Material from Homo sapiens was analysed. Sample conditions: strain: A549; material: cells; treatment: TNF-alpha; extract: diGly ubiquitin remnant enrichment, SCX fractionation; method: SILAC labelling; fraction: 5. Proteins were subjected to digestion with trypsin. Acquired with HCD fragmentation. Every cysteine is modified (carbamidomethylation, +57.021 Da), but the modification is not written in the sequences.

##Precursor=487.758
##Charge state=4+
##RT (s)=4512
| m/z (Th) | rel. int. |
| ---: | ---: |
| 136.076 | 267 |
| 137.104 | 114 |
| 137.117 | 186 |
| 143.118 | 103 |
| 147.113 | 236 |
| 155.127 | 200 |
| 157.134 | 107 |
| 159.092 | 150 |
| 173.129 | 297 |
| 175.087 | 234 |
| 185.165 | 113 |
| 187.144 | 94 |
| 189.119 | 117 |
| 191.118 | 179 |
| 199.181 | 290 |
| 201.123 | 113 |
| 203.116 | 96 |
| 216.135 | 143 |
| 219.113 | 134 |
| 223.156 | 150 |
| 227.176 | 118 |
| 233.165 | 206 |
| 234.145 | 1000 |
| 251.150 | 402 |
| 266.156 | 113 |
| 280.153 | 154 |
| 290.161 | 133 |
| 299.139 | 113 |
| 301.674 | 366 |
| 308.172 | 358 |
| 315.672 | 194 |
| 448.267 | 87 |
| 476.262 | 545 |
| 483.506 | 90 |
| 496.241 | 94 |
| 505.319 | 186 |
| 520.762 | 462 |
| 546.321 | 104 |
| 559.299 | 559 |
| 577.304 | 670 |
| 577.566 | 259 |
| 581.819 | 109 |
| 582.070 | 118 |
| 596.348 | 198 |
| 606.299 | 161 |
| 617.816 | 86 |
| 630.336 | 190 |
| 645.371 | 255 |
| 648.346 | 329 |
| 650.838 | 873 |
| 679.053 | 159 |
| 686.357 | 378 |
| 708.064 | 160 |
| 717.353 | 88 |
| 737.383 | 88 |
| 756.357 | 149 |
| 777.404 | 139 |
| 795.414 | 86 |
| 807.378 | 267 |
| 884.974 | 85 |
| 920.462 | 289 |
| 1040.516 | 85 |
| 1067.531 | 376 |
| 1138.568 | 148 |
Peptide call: HLGPATAFLQRPYFDSK, almost certain
Modified residues: none
Calculated monoisotopic mass: 1947.0003 Da
Bond coverage: 13 of 16
Observed mass: 1947.003 Da
Order taken from the database: H1-L2, Q10-R11, P12-Y13
Ions assigned: {"immonium Y": 136.08, "y(1)": 147.11, "y(3)^2": 175.09, "internal-AF-CO": 191.12, "b(4)^2": 203.12, "y(2)-H2O": 216.14, "internal-AF": 219.11, "a(2)": 223.16, "y(2)": 234.15, "b(2)": 251.15, "b(6)-H2O^2": 280.15, "b(3)-H2O": 290.16, "b(3)": 308.17, "b(7)-H2O^2": 315.67, "a(5)": 448.27, "b(5)": 476.26, "p-NH3^4": 483.51, "y(4)": 496.24, "y(8)^2": 520.76, "b(6)-H2O": 559.30, "b(6)": 577.30, "b(7)-H2O": 630.34, "b(7)": 648.35, "y(10)^2": 650.84, "y(11)^2": 686.36, "y(6)": 756.36, "b(8)-H2O": 777.40, "b(8)": 795.41, "y(8)": 1040.52}